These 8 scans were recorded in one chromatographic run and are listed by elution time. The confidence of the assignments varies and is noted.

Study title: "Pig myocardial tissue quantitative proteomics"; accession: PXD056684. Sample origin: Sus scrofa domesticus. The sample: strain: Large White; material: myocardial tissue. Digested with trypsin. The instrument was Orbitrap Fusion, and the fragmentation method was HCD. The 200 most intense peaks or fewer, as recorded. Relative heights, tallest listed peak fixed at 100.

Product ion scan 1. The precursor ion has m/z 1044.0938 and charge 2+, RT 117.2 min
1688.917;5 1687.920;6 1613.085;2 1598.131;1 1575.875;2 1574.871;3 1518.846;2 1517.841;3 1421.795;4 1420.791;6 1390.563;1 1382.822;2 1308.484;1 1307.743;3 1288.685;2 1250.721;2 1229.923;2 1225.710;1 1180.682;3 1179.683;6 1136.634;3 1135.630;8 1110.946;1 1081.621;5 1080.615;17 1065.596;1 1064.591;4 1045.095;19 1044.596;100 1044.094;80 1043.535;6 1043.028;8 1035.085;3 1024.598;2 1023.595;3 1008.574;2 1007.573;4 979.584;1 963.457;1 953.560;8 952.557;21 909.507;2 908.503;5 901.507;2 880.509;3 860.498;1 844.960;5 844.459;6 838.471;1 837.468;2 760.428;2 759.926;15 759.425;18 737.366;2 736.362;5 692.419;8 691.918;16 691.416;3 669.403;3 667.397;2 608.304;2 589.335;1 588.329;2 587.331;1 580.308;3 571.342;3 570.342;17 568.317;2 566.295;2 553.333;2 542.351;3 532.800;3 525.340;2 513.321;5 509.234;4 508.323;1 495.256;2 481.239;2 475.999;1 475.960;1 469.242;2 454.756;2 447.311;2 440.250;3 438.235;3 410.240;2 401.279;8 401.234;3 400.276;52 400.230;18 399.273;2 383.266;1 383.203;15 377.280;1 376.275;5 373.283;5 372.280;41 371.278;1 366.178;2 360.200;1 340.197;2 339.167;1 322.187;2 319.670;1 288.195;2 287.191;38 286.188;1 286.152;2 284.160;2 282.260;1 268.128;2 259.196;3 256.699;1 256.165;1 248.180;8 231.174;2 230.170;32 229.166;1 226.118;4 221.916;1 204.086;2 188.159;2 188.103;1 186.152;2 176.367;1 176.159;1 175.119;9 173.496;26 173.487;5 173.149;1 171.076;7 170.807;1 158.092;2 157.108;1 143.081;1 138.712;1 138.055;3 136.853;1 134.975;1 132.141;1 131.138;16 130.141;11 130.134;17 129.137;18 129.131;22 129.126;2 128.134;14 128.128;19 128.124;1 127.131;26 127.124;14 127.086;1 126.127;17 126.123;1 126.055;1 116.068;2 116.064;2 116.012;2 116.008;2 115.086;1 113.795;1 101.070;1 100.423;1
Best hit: [TMT6plex]-GLP[Oxidation]GPP[Oxidation]GAVGAP[Oxidation]GIVGIPQR (prob. 70%)
Explained peaks:
101.070	imm. Q
126.123	reporter ion
126.127	reporter ion
127.124	reporter ion
127.131	reporter ion
128.124	reporter ion
128.128	reporter ion
128.134	reporter ion
129.126	reporter ion
129.131	reporter ion
129.137	reporter ion
130.134	reporter ion
130.141	reporter ion
131.138	reporter ion
132.141	reporter ion 13C
143.081	internal-P[Oxidation]G-CO
157.108	y1-H2O
158.092	y1-NH3
171.076	internal-P[Oxidation]G
175.119	y1
226.118	internal-PQ
230.170	cleaved tag
231.174	cleaved tag 13C
259.196	a1
268.128	internal-P[Oxidation]GP
284.160	internal-LP[Oxidation]G
286.152	y2-NH3
287.191	b1
288.195	b1 13C
339.167	internal-PP[Oxidation]GA
372.280	a2
373.283	a2 13C
383.203	y3-NH3
383.266	internal-IVGI
400.230	y3
400.276	b2
401.234	y3 13C
401.279	b2 13C
438.235	internal-PP[Oxidation]GAV
440.250	internal-P[Oxidation]GIVG
469.242	internal-P[Oxidation]GAVGA
495.256	internal-PP[Oxidation]GAVG
509.234	internal-P[Oxidation]GPP[Oxidation]GA
513.321	b3
542.351	a4
553.333	internal-P[Oxidation]GIVGI
570.342	b4
571.342	b4 13C
667.397	b5
669.403	y6
759.425	y16^2+
759.926	y16^2+ 13C
760.428	y16^2+ 13C2
837.468	b7
838.471	b7 13C
844.459	y18^2+
844.960	y18^2+ 13C
880.509	a8
908.503	b8
909.507	b8 13C
952.557	y9
953.560	y9 13C
1007.573	b9
1008.574	b9 13C
1023.595	y10
1024.598	y10 13C
1035.085	precursor-H2O^2+
1044.094	precursor^2+
1044.596	precursor^2+ 13C
1045.095	precursor^2+ 13C2
1064.591	b10
1065.596	b10 13C
1080.615	y11
1081.621	y11 13C
1135.630	b11
1136.634	b11 13C
1179.683	y12
1180.682	y12 13C
1250.721	y13
1307.743	y14
1420.791	y15
1421.795	y15 13C
1517.841	b15
1518.846	b15 13C
1574.871	b16
1575.875	b16 13C
1687.920	y18
1688.917	y18 13C

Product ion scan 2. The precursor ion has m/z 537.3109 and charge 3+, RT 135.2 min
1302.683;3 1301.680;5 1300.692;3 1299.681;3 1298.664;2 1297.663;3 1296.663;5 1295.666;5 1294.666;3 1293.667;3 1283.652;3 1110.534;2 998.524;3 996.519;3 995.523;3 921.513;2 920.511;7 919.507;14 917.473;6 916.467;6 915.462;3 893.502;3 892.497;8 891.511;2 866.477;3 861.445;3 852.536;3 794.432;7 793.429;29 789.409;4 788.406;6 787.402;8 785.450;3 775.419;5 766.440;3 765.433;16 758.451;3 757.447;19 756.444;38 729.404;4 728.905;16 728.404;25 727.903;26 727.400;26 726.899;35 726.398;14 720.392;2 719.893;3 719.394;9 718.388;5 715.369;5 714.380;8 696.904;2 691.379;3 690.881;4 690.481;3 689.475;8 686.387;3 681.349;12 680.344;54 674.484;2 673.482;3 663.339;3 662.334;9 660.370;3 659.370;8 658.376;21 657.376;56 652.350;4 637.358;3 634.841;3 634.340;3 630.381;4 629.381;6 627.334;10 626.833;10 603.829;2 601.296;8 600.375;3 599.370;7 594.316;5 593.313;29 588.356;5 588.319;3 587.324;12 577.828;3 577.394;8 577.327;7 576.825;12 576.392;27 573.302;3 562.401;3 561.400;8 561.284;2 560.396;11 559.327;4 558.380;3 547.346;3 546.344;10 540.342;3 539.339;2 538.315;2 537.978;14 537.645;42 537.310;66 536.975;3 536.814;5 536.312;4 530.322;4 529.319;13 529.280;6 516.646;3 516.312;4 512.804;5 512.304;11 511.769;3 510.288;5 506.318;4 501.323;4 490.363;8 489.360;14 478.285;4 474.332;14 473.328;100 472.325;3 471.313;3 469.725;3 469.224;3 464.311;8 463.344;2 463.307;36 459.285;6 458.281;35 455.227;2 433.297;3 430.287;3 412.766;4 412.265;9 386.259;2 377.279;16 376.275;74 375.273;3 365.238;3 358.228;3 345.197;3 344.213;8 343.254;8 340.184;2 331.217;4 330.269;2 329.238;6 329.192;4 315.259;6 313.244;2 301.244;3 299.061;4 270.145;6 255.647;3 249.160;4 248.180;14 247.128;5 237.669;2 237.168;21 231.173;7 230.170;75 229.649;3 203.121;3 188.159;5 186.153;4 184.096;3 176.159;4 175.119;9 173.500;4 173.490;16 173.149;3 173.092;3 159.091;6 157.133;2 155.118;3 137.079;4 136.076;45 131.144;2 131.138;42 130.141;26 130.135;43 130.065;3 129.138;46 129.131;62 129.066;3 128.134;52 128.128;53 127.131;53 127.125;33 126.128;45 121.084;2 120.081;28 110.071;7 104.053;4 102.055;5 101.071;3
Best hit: no reliable match

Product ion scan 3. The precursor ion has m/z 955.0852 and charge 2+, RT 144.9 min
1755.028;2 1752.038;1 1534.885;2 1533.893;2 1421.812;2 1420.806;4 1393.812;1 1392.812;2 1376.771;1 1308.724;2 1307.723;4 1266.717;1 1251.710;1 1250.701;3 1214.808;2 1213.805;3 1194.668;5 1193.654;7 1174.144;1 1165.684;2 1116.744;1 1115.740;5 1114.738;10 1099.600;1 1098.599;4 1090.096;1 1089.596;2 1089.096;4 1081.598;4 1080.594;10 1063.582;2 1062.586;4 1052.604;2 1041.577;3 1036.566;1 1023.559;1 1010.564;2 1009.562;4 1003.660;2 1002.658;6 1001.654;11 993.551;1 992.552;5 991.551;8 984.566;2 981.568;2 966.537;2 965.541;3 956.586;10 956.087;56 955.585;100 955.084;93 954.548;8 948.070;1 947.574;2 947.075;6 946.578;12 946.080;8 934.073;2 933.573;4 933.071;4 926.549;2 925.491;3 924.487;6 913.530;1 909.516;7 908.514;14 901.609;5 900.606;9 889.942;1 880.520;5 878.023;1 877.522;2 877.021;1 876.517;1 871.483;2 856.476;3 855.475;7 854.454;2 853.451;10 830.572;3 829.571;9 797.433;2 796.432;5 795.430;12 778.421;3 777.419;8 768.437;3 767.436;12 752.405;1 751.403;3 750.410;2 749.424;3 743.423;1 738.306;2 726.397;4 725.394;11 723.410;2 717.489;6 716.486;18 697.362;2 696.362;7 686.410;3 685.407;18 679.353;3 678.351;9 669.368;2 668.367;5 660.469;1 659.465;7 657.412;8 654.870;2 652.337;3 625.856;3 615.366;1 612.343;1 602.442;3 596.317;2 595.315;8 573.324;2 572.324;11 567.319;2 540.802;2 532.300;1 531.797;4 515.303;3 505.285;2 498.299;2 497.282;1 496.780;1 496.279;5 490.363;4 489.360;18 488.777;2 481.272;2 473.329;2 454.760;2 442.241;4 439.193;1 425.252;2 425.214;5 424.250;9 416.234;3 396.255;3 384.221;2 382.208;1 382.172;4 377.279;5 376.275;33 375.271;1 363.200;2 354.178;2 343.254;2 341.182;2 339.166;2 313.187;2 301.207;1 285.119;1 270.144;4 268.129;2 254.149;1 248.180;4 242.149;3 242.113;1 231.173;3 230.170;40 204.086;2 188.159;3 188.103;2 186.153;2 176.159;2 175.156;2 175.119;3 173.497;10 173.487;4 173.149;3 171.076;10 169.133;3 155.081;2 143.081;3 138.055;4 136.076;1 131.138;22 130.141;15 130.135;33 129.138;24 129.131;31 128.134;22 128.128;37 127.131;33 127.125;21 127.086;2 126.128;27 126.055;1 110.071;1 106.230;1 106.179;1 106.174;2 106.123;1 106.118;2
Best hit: [TMT6plex]-H[Carbamidomethyl]GNTVLTALGGILK[TMT6plex] (prob. 90%)
Explained peaks:
110.071	imm. H
126.128	reporter ion
127.125	reporter ion
127.131	reporter ion
128.128	reporter ion
128.134	reporter ion
129.131	reporter ion
129.138	reporter ion
130.135	reporter ion
130.141	reporter ion
131.138	reporter ion
230.170	cleaved tag
231.173	cleaved tag 13C
242.149	internal-ALG
376.275	y1
377.279	y1 13C
396.255	a1
424.250	b1
425.252	b1 13C
481.272	b2
489.360	y2
490.363	y2 13C
496.279	b7-H2O^2+
496.780	b7-H2O^2+ 13C
497.282	b7-H2O^2+ 13C2
505.285	b7^2+
531.797	b8-H2O^2+
532.300	b8-H2O^2+ 13C
540.802	b8^2+
567.319	a3
595.315	b3
596.317	b3 13C
602.442	y3
625.856	b10^2+
659.465	y4
660.469	y4 13C
668.367	a4
669.368	a4 13C
678.351	b4-H2O
679.353	b4-H2O 13C
696.362	b4
697.362	b4 13C
716.486	y5
717.489	y5 13C
767.436	a5
768.437	a5 13C
777.419	b5-H2O
778.421	b5-H2O 13C
795.430	b5
796.432	b5 13C
797.433	b5 13C2
829.571	y6
830.572	y6 13C
880.520	a6
900.606	y7
901.609	y7 13C
908.514	b6
909.516	b6 13C
946.080	precursor-H2O^2+
946.578	precursor-NH3^2+
947.075	precursor-NH3^2+ 13C
947.574	precursor-NH3^2+ 13C2
948.070	precursor-NH3^2+ 13C3
955.084	precursor^2+
955.585	precursor^2+ 13C
956.087	precursor^2+ 13C2
956.586	precursor^2+ 13C3
981.568	a7
991.551	b7-H2O
992.552	b7-H2O 13C
993.551	b7-H2O 13C2
1001.654	y8
1002.658	y8 13C
1003.660	y8 13C2
1009.562	b7
1010.564	b7 13C
1052.604	a8
1062.586	b8-H2O
1063.582	b8-H2O 13C
1080.594	b8
1081.598	b8 13C
1114.738	y9
1115.740	y9 13C
1116.744	y9 13C2
1213.805	y10
1214.808	y10 13C
1250.701	b10
1251.710	b10 13C
1307.723	b11
1308.724	b11 13C
1392.812	a12
1393.812	a12 13C
1420.806	b12
1421.812	b12 13C
1533.893	b13
1534.885	b13 13C

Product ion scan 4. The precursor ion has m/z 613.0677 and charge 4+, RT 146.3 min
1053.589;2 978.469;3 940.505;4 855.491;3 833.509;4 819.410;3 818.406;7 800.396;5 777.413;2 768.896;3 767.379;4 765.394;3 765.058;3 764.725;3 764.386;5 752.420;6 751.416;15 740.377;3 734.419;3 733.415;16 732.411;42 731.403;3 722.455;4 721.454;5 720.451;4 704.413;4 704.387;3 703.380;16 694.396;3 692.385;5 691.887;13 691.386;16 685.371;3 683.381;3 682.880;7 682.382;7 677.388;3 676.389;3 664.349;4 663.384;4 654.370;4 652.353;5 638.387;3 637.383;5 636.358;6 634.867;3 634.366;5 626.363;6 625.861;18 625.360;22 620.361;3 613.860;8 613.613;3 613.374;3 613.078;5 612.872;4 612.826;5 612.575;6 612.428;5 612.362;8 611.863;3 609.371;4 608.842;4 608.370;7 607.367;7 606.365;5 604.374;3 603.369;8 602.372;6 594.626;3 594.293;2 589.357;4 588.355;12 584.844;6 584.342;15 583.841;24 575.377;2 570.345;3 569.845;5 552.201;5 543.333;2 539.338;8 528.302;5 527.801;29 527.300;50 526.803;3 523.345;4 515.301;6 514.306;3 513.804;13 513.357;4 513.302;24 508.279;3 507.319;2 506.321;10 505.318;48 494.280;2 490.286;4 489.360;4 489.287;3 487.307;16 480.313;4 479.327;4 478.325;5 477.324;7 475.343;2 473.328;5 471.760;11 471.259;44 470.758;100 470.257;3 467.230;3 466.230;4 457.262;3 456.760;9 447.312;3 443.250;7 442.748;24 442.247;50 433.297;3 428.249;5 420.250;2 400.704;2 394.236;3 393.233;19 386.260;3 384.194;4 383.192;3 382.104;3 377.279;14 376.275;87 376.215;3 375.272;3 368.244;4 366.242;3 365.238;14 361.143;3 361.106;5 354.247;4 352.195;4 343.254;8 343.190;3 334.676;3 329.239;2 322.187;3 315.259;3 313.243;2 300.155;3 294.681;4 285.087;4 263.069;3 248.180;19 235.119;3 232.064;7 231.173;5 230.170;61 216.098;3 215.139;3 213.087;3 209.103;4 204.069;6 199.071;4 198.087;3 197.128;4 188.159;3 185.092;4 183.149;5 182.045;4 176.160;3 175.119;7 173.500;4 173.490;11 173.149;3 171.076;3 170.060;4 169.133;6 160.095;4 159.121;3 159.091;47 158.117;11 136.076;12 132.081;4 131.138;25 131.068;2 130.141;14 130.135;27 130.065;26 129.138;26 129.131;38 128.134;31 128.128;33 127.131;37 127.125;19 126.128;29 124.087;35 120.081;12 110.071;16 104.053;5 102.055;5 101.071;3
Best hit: not identified

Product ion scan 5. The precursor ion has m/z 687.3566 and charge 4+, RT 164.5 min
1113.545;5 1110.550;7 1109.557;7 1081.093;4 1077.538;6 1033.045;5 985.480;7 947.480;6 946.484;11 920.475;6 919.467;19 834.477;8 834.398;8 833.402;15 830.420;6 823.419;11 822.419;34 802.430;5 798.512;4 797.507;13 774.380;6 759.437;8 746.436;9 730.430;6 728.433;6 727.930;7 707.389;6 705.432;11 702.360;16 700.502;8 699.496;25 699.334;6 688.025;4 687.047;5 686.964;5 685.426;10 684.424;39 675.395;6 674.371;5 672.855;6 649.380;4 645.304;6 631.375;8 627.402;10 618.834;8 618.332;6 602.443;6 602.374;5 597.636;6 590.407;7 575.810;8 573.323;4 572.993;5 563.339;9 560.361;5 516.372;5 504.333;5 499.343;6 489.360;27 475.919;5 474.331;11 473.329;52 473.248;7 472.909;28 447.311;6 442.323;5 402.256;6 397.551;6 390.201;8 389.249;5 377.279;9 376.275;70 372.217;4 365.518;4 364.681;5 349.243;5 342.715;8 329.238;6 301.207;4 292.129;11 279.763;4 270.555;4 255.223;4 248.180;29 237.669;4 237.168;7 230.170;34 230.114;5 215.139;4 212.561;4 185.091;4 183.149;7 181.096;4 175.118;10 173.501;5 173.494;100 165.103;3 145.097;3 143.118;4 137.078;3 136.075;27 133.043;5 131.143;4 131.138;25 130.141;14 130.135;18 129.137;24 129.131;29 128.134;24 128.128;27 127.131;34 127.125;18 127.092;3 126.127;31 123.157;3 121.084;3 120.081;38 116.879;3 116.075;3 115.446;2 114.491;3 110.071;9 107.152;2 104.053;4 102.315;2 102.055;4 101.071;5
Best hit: [TMT6plex]-SQQEMLYQTQMTAFVQEPK[TMT6plex] isolated at M+1 (prob. 90%)
Explained peaks:
101.071	imm. Q
102.055	imm. E
104.053	imm. M
120.081	imm. F
121.084	imm. F 13C
126.127	reporter ion
127.125	reporter ion
127.131	reporter ion
128.128	reporter ion
128.134	reporter ion
129.131	reporter ion
129.137	reporter ion
130.135	reporter ion
130.141	reporter ion
131.138	reporter ion
131.143	reporter ion
136.075	imm. Y
137.078	imm. Y 13C
230.170	cleaved tag
237.168	y2^2+
237.669	y2^2+ 13C
376.275	y1
377.279	y1 13C
473.329	y2
474.331	y2 13C
602.374	y3
674.371	a4
702.360	b4
730.430	y4
833.402	b5
834.398	b5 13C
946.484	b6
947.480	b6 13C
1109.557	b7
1110.550	b7 13C

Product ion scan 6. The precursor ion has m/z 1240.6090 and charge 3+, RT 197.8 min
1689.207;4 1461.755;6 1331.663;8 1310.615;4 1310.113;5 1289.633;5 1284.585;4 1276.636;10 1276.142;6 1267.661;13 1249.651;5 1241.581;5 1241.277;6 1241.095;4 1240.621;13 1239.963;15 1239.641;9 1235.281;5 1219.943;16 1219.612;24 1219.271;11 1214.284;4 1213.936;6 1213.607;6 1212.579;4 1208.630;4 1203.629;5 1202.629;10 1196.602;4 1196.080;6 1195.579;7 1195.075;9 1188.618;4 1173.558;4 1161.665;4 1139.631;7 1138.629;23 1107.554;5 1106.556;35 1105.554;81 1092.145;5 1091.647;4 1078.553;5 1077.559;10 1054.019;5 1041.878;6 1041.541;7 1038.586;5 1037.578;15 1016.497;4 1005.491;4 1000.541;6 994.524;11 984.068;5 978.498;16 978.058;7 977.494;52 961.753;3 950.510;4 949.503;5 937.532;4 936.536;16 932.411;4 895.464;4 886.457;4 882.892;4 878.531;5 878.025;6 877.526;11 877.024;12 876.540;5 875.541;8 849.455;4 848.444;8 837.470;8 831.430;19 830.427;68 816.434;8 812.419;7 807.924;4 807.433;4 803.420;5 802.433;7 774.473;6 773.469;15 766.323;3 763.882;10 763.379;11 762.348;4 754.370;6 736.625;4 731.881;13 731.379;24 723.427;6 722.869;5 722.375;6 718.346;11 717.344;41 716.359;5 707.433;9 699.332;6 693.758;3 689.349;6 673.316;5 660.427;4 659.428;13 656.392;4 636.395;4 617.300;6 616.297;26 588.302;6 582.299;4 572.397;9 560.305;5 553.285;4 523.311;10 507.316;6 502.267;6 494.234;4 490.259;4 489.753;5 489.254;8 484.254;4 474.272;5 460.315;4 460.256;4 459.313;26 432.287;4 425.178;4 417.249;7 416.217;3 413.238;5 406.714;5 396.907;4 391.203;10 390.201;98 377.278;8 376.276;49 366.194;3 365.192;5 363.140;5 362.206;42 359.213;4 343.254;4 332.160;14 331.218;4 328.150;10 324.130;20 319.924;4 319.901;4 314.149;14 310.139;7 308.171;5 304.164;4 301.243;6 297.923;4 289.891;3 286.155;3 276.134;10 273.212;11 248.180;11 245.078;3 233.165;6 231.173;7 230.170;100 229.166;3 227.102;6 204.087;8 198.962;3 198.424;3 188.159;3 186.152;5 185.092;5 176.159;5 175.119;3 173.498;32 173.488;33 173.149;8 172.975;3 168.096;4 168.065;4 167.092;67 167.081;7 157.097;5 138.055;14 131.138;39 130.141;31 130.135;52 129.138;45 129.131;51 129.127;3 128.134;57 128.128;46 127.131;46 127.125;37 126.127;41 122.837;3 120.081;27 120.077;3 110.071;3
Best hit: [TMT6plex]-C[Carbamidomethyl]PETLFQPSFIGMESAGIH[Carbamidomethyl]ETTYNSIM[Oxidation]K[TMT6plex] (prob. 90%)
Explained peaks:
110.071	imm. H
120.081	imm. F
126.127	reporter ion
127.125	reporter ion
127.131	reporter ion
128.128	reporter ion
128.134	reporter ion
129.127	reporter ion
129.131	reporter ion
129.138	reporter ion
130.135	reporter ion
130.141	reporter ion
131.138	reporter ion
157.097	internal-PS-CO
167.081	internal-PS-H2O
185.092	internal-PS
227.102	internal-PE
230.170	cleaved tag
231.173	cleaved tag 13C
276.134	internal-FQ
308.171	internal-IH[Carbamidomethyl]
310.139	internal-PET-H2O
314.149	internal-PSF-H2O
324.130	internal-H[Carbamidomethyl]E
328.150	internal-PET
332.160	internal-PSF
362.206	a1
365.192	internal-GIH[Carbamidomethyl]
376.276	y1
377.278	y1 13C
390.201	b1
391.203	b1 13C
425.178	internal-H[Carbamidomethyl]ET
459.313	y2-CH4SO
460.315	y2-CH4SO 13C
494.234	internal-GIH[Carbamidomethyl]E
502.267	internal-PSFIG
523.311	y2
572.397	y3-CH4SO
588.302	a3
616.297	b3
617.300	b3 13C
636.395	y3
659.428	y4-CH4SO
660.427	y4-CH4SO 13C
689.349	a4
699.332	b4-H2O
716.359	internal-PETLFQ
717.344	b4
718.346	b4 13C
723.427	y4
731.379	y10-CH4SO^2+
731.881	y10-CH4SO^2+ 13C
754.370	y10-H2O^2+
763.379	y10^2+
763.882	y10^2+ 13C
773.469	y5-CH4SO
774.473	y5-CH4SO 13C
802.433	a5
812.419	b5-H2O
830.427	b5
831.430	b5 13C
837.470	y5
936.536	y6-CH4SO
937.532	y6-CH4SO 13C
949.503	a6
950.510	a6 13C
977.494	b6
978.498	b6 13C
1000.541	y6
1037.578	y7-CH4SO
1038.586	y7-CH4SO 13C
1077.559	a7
1078.553	a7 13C
1105.554	b7
1106.556	b7 13C
1107.554	b7 13C2
1138.629	y8-CH4SO
1139.631	y8-CH4SO 13C
1195.075	b19^2+
1195.579	b19^2+ 13C
1196.080	b19^2+ 13C2
1219.271	precursor-CH4SO^3+
1219.612	precursor-CH4SO^3+ 13C
1219.943	precursor-CH4SO^3+ 13C2
1289.633	b9
1310.113	b21^2+
1310.615	b21^2+ 13C
1331.663	y9
1461.755	y10-CH4SO

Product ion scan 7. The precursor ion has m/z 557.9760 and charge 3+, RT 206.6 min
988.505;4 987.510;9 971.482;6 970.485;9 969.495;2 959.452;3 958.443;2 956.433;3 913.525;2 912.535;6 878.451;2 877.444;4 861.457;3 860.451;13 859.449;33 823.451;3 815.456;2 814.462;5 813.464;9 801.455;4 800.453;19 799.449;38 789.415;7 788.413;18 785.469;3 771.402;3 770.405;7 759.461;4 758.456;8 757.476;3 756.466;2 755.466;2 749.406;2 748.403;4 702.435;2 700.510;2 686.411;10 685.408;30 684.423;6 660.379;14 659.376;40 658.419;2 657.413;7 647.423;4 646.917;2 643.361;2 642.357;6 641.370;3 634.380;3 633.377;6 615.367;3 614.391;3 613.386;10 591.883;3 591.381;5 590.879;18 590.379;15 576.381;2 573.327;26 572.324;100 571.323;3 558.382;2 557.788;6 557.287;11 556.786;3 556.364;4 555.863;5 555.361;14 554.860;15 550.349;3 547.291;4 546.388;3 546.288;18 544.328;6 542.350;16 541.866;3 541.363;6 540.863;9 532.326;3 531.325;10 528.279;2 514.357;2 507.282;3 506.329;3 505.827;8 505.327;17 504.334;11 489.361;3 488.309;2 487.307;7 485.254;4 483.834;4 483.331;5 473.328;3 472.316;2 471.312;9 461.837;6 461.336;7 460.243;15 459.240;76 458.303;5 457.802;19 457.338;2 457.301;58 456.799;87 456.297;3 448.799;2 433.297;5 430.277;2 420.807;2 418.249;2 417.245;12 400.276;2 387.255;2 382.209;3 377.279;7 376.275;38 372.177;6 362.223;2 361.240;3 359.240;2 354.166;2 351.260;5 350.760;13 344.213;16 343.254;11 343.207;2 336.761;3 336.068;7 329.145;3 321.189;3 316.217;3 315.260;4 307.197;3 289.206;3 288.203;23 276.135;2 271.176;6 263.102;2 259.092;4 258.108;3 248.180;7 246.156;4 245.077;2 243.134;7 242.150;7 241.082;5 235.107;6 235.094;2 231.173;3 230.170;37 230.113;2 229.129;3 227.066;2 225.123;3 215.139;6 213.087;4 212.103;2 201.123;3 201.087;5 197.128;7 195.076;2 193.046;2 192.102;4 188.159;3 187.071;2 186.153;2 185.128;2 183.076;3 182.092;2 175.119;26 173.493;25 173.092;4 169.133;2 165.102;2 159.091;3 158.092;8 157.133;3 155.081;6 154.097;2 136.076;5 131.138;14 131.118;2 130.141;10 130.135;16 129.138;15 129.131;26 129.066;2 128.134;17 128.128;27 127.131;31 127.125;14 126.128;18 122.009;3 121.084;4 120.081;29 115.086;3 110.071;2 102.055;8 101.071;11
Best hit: [TMT6plex]-NN[Deamidated]LLQAELEELR (prob. 98%)
Explained peaks:
101.071	imm. Q
102.055	imm. E
126.128	reporter ion
127.125	reporter ion
127.131	reporter ion
128.128	reporter ion
128.134	reporter ion
129.131	reporter ion
129.138	reporter ion
130.135	reporter ion
130.141	reporter ion
131.138	reporter ion
158.092	y1-NH3
173.092	internal-AE-CO
175.119	y1
183.076	internal-AE-H2O
201.087	internal-AE
215.139	internal-EL-CO
225.123	internal-EL-H2O
230.170	cleaved tag
231.173	cleaved tag 13C
241.082	internal-EE-H2O
242.150	internal-LQ
243.134	internal-EL
259.092	internal-EE
271.176	y2-NH3
288.203	y2
289.206	y2 13C
316.217	a1
329.145	internal-QAE
344.213	b1
354.166	internal-ELE-H2O
372.177	internal-ELE
417.245	y3
418.249	y3 13C
459.240	b2
460.243	b2 13C
485.254	y8-H2O^2+
528.279	y4-H2O
544.328	a3
546.288	y4
547.291	y4 13C
572.324	b3
573.327	b3 13C
657.413	a4
658.419	a4 13C
659.376	y5
660.379	y5 13C
685.408	b4
686.411	b4 13C
770.405	y6-H2O
771.402	y6-H2O 13C
785.469	a5
788.413	y6
789.415	y6 13C
813.464	b5
814.462	b5 13C
859.449	y7
860.451	y7 13C
861.457	y7 13C2
969.495	y8-H2O
970.485	y8-NH3
971.482	y8-NH3 13C
987.510	y8
988.505	y8 13C

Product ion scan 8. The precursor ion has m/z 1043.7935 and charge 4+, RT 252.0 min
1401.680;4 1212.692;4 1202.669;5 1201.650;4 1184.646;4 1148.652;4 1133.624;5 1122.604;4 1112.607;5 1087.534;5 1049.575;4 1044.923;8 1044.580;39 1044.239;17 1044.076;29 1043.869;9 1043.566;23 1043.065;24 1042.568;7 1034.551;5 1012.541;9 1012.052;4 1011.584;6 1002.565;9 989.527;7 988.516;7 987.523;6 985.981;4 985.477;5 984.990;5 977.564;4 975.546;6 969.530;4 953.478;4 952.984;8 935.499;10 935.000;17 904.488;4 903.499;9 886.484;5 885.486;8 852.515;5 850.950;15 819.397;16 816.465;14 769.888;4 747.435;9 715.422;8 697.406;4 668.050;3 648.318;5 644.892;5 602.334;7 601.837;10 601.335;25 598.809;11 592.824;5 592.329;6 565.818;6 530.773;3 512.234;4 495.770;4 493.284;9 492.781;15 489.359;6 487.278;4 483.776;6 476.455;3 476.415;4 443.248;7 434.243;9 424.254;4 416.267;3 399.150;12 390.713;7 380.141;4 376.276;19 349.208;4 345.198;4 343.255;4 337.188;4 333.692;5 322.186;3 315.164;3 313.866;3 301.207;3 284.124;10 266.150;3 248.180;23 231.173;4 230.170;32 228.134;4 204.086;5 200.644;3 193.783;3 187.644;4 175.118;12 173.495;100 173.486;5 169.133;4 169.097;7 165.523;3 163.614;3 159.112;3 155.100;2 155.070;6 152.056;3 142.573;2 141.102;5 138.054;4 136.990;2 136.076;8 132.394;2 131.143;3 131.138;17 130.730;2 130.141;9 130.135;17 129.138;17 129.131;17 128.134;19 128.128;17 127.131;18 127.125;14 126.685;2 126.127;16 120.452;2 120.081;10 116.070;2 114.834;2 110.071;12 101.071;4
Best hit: [TMT6plex]-K[Succinyl]GSITSVQAIYVPADDLTDPAPATTFAHLDATTVLSR (prob. 40%)
Explained peaks:
101.071	imm. Q
110.071	imm. H
120.081	imm. F
126.127	reporter ion
127.125	reporter ion
127.131	reporter ion
128.128	reporter ion
128.134	reporter ion
129.131	reporter ion
129.138	reporter ion
130.135	reporter ion
130.141	reporter ion
131.138	reporter ion
131.143	reporter ion
136.076	imm. Y
175.118	y1
230.170	cleaved tag
231.173	cleaved tag 13C
266.150	internal-PAP
284.124	internal-PAD
315.164	internal-SVQ
322.186	internal-AHL
337.188	internal-PAPA
349.208	b4-H2O^2+
399.150	internal-PADD
443.248	b6-H2O^2+
492.781	b7-H2O^2+
493.284	b7-H2O^2+ 13C
512.234	internal-PADDL
565.818	b8^2+
592.329	y11^2+
601.335	b9^2+
601.837	b9^2+ 13C
602.334	b9^2+ 13C2
697.406	b4-H2O
715.422	b4
747.435	y7
816.465	b5
850.950	y16^2+
885.486	b6-H2O
886.484	b6-H2O 13C
903.499	b6
935.000	y18^2+
935.499	y18^2+ 13C
975.546	y9
1002.565	b7
1112.607	y10
1184.646	b9-NH3
1201.650	b9